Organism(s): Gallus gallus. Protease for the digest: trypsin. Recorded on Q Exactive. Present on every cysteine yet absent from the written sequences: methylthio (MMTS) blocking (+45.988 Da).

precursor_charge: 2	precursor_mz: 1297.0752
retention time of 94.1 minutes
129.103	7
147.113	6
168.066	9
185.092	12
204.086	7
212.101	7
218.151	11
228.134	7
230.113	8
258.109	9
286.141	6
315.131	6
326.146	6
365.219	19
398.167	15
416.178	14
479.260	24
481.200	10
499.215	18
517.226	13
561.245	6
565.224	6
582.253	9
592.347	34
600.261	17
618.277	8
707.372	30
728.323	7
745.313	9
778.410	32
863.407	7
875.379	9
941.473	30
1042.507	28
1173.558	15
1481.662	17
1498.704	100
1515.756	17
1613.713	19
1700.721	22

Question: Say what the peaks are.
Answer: 1498.704 y13 | 592.347 y5 | 778.410 y7 | 707.372 y6 | 941.473 y8 | 1042.507 y9 | 479.260 y4 | 365.219 y3 | 1613.713 y14 | 1481.662 y13-NH3 | 1173.558 y10 | 416.178 b5-H2O | 517.226 b6-H2O | 218.151 y2 | 875.379 b9-H2O | 258.109 int(QE) | 230.113 int(TQ) | 618.277 b7-H2O | 129.103 y1-H2O | 228.134 int(LN) | 212.101 int(PN) | 315.131 b4-H2O | 326.146 int(PNN) | 147.113 y1

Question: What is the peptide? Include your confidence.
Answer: SSGTTTTQESDPNNMTYADLNFAK
Confidence: 0.99

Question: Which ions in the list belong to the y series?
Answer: y1, y2, y3, y4, y5, y6, y7, y8, y9, y10, y13 and y14.

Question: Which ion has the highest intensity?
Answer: Identity of m/z 1498.704: y13 - the last 13 residues (PNNMTYADLNFAK), charge 1+.

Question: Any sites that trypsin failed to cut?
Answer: Zero.

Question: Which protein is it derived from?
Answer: Ig-like domain-containing protein (TPPNR1L, A0A8V0YKX8), residues 612 to 635.